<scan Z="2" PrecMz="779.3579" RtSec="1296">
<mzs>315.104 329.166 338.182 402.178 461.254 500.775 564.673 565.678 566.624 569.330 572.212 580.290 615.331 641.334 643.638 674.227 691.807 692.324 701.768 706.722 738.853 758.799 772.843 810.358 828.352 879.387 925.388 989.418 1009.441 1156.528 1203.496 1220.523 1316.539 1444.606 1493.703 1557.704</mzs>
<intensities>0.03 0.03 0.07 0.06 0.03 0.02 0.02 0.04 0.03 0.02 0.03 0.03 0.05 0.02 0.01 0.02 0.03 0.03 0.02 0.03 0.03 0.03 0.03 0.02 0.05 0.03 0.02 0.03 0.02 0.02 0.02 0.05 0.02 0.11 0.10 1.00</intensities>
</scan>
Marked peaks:
338.182 → y2
828.352 → y6
1316.539 → y10
1444.606 → y11
615.331 → b5
1220.523 → b10
810.358 → y6-H2O
879.387 → y7-CH4SO
925.388 → y7-H2O
1156.528 → b10-CH4SO
1203.496 → b10-NH3
1557.704 → precursor
Putative peptide: LKNMQDM[+15.9949]VEDYR (leaning, 75%); alternatively other (doubtful, 25%)

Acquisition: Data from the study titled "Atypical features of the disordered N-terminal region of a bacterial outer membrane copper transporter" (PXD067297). This one is from Caulobacter vibrioides NA1000. Experimental condition: strain: NA1000; medium: PYE. For digestion, trypsin was used. Data were collected on timsTOF Pro.